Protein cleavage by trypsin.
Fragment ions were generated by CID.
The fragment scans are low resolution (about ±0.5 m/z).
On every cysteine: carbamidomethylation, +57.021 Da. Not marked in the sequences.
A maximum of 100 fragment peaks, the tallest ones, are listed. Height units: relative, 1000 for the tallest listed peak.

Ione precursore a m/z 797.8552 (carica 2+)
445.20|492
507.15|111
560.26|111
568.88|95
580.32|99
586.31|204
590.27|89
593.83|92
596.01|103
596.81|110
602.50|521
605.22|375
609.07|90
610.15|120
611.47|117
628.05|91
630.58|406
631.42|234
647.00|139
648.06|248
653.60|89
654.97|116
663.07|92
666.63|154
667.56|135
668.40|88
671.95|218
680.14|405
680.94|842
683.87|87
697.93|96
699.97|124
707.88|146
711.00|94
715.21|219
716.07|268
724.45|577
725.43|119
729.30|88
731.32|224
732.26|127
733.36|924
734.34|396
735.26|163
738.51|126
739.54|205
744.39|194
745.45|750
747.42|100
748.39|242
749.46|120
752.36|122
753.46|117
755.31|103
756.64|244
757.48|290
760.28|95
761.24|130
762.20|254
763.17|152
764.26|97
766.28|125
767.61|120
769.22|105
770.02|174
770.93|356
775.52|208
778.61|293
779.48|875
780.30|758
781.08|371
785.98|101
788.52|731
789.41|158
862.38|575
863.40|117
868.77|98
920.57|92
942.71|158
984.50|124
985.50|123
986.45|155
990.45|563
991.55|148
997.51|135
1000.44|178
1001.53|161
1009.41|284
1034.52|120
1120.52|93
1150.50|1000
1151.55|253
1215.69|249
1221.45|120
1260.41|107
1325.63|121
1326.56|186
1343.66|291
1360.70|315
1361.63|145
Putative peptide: KEQEAFEGACPISE, probability 99%
Mods: only the fixed ones
Elemental formula: C67H103N17O26S
Intensity explained: 32%
Fragment matches:
ion	m/z
y4	445.20
b5	586.31
y5	605.22
b12++	680.94
b13++	724.45
y7 or b6	733.36
p-H2O++	788.52
y8	862.38
y8 M+1	863.40
b9	990.45
b9 M+1	991.55
y9	1009.41
b10	1150.50
b10 M+1	1151.55
b12	1360.70
b12 M+1	1361.63